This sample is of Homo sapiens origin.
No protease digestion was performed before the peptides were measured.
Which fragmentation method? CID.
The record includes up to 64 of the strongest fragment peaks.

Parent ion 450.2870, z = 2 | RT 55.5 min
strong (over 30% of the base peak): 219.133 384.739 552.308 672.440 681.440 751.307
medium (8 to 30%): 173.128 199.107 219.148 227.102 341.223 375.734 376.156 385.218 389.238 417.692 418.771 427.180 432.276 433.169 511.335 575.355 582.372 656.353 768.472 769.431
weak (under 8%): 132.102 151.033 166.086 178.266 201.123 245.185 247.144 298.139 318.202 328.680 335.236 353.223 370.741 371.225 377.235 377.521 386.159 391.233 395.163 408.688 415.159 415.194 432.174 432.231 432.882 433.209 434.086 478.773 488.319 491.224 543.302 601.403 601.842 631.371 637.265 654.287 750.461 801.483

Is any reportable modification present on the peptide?
No modifications to list.

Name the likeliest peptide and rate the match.
RIAGLAVSL
Confidence in the match: 99%

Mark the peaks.
132.102 [y1] | 201.123 [y2-H2O] | 219.133 [y2] | 318.202 [y3] | 371.225 [y4-H2O] | 375.734 [b8-H2O 2+] | 384.739 [b8 2+] | 389.238 [y4] | 511.335 [b5] | 582.372 [b6] | 681.440 [b7] | 750.461 [b8-H2O] | 768.472 [b8]